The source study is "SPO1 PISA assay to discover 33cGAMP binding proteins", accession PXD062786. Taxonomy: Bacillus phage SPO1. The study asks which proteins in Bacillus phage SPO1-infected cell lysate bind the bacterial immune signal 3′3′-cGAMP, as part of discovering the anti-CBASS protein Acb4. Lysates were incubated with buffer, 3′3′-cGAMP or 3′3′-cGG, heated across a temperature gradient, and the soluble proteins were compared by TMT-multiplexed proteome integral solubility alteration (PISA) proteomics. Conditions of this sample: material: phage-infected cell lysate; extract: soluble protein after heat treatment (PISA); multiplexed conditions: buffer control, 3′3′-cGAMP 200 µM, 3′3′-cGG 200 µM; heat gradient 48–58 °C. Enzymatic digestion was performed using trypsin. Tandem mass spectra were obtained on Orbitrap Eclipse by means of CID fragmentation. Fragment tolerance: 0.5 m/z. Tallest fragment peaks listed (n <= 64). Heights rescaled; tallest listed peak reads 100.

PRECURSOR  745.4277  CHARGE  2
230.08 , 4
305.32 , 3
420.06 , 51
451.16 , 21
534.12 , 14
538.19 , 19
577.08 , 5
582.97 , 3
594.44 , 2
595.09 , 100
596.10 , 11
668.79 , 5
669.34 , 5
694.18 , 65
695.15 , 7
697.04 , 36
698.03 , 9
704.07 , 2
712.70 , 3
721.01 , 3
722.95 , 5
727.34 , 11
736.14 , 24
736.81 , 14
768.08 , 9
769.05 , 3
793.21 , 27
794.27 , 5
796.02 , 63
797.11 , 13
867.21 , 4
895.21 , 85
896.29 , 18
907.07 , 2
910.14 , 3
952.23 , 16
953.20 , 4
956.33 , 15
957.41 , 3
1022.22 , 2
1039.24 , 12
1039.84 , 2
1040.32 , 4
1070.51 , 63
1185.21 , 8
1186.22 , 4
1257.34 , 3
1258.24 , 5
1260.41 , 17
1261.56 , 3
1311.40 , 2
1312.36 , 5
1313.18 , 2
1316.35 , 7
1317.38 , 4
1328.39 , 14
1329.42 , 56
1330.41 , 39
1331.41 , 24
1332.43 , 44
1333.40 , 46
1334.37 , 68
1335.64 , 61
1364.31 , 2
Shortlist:
#1 [+304.2071]-DNYVVGSK[+304.2071], confident
PTMs: a TMTpro tag on the N-terminus and a TMTpro tag on K8 | Chemical formula: C54[13C]14H110N12[15N]4O20 | Monoisotopic mass: 1488.8433 Da | Precursor error: -1.7 ppm | Share of listed intensity explained: 59% | Backbone bonds with an ion: 7 of 7 | Protein: Gp19.1 (19.1, B6V2R2) | Organism: Bacillus phage | Measured neutral mass: 1488.841 Da | Residues whose order the peaks leave open: none
Ions assigned: 420.06 is b1; 451.16 is y1; 534.12 is b2; 538.19 is y2; 577.08 is y3-H2O; 595.09 is y3; 596.10 is y3 isotope; 694.18 is y4; 695.15 is y4 isotope; 697.04 is b3; 698.03 is b3 isotope; 736.14 is prec-H2O 2+; 768.08 is a4; 793.21 is y5; 794.27 is y5 isotope; 796.02 is b4; 797.11 is b4 isotope; 867.21 is a5; 895.21 is b5; 896.29 is b5 isotope; 952.23 is b6; 953.20 is b6 isotope; 956.33 is y6; 957.41 is y6 isotope; 1022.22 is b7-NH3; 1039.24 is b7; 1070.51 is y7